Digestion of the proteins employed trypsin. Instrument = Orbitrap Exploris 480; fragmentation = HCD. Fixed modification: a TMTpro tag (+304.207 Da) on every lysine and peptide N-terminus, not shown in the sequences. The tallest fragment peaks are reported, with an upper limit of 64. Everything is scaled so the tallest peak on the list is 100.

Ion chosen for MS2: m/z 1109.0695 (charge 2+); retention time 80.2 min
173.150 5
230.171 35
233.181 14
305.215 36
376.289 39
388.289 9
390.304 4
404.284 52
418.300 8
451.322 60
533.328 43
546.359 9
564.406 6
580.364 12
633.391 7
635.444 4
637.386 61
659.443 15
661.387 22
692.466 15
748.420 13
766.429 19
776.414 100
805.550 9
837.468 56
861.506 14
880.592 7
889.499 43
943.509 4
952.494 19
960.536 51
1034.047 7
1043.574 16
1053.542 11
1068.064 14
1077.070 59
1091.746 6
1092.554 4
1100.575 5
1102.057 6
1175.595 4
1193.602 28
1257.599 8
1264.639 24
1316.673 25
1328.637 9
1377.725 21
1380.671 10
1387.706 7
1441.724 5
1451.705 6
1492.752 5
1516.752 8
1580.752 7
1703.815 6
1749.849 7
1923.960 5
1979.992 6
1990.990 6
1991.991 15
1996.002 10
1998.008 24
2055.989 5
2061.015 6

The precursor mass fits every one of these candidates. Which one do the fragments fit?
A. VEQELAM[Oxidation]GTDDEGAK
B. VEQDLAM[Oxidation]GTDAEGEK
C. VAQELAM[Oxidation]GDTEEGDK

B, sequence VEQDLAM[Oxidation]GTDAEGEK. Number of matched b and y ions: 4 for A, 19 for B and 2 for C.

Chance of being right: 99%
Peaks accounted for: 451.322 [y1]; 580.364 [y2]; 637.386 [y3]; 766.429 [y4]; 837.468 [y5]; 952.494 [y6]; 1053.542 [y7]; 1257.599 [y9]; 1328.637 [y10]; 1441.724 [y11]; 404.284 [b1]; 533.328 [b2]; 661.387 [b3]; 776.414 [b4]; 889.499 [b5]; 960.536 [b6]; 1380.671 [b10]; 1451.705 [b11]; 1580.752 [b12]; 748.420 [y4-H2O]; 1092.554 [y8-H2O]; 1193.602 [y9-CH4SO]; 1264.639 [y10-CH4SO]; 1377.725 [y11-CH4SO]; 1492.752 [y12-CH4SO]; 1749.849 [y14-CH4SO]; 943.509 [b6-NH3]; 1043.574 [b7-CH4SO]; 1316.673 [b10-CH4SO]; 1387.706 [b11-CH4SO]; 1516.752 [b12-CH4SO]; 376.289 [a1]; 633.391 [a3]; 861.506 [a5]; 1077.070 [p-CH4SO^2]; 305.215 [intact tag]